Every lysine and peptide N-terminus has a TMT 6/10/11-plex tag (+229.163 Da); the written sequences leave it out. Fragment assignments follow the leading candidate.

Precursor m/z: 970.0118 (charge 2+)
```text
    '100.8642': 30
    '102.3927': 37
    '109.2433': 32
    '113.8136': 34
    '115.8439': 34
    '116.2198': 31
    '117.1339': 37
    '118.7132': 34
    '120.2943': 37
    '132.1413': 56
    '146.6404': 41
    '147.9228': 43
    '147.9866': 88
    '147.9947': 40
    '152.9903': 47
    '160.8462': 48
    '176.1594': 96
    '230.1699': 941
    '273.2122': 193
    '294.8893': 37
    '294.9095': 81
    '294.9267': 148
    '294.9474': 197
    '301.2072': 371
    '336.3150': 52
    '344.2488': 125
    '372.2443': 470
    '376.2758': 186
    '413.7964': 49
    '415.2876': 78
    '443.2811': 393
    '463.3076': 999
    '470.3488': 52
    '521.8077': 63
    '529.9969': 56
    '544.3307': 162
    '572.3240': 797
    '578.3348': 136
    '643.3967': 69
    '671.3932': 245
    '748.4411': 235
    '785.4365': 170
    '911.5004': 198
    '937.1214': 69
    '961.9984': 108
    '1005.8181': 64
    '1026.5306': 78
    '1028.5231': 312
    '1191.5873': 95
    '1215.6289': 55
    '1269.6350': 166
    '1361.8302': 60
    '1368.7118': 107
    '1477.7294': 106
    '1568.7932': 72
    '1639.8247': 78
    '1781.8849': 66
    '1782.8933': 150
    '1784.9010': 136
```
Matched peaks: y(1)+ +K 376.2758, y(2)+ +S 463.3076, y(3)+ +D 578.3348, y(5)+ +GL 748.4411, y(6)+ +Y 911.5004, y(7)+ +D 1026.5306, b(1)+ +A 301.2072, b(2)+ +A 372.2443, b(3)+ +A 443.2811, b(4)+ +E 572.3240, b(5)+ +V 671.3932, b(6)+ +N 785.4365, b(8)+ +QD 1028.5231, b(9)+ +Y 1191.5873, a(1)+ 273.2122, a(2)+ 344.2488, a(3)+ 415.2876, a(4)+ 544.3307, a(5)+ 643.3967, intact tag 230.1699
Proposed sequence: AAAEVNQDYGLDSK
Chance of being right: 0.99
Calculated mass: 1938.0100 Da; Share of listed intensity explained: 70%; Bonds covered: 12 of 13; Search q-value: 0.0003; Order taken from the database: G10-L11

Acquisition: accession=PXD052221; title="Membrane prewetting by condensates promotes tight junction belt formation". Species: Canis lupus familiaris. Recorded for this sample: strain: MDCK-II. Peptides were produced with trypsin as the protease. The measurements were made on Orbitrap Fusion Lumos.